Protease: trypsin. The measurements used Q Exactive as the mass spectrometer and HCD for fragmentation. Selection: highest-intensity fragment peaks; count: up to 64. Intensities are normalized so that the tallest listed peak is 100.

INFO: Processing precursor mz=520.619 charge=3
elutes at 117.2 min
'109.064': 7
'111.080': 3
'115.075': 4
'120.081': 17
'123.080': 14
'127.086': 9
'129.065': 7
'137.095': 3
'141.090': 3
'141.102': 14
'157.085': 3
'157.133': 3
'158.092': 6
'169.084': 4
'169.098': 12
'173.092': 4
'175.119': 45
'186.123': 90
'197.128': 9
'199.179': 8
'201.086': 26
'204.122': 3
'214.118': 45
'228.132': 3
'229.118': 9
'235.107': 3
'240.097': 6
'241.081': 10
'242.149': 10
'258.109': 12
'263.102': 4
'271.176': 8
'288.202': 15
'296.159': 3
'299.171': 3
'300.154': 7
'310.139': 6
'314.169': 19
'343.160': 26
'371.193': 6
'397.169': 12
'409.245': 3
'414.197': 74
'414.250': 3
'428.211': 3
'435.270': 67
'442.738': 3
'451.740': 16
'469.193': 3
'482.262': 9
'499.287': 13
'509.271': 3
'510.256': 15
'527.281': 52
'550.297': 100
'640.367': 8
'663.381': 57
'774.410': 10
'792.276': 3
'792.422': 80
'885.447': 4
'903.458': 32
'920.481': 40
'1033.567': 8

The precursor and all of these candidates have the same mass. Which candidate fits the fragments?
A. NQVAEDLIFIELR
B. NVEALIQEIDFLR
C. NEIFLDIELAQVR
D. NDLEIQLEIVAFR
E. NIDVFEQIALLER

Option B: NVEALIQEIDFLR. Matched fragment ions of the b and y series: 2 for A, 13 for B, 1 for C, 2 for D and 3 for E.

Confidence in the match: 99%
Fragment assignments: 175.119 = y1; 288.202 = y2; 435.270 = y3; 550.297 = y4; 663.381 = y5; 792.422 = y6; 920.481 = y7; 1033.567 = y8; 214.118 = b2; 343.160 = b3; 414.197 = b4; 527.281 = b5; 640.367 = b6; 158.092 = y1-NH3; 271.176 = y2-NH3; 774.410 = y6-H2O; 903.458 = y7-NH3; 451.740 = y7-H2O++; 397.169 = b4-NH3; 509.271 = b5-H2O; 510.256 = b5-NH3; 186.123 = a2; 499.287 = a5; 173.092 = int(EA-CO); 201.086 = int(EA); 229.118 = int(VE); 235.107 = int(DF-CO); 240.097 = int(QE-H2O); 242.149 = int(IQ); 258.109 = int(QE); 263.102 = int(DF); 296.159 = int(EAL-H2O); 300.154 = int(VEA); 314.169 = int(EAL); 371.193 = int(IQE); 120.081 = immonium F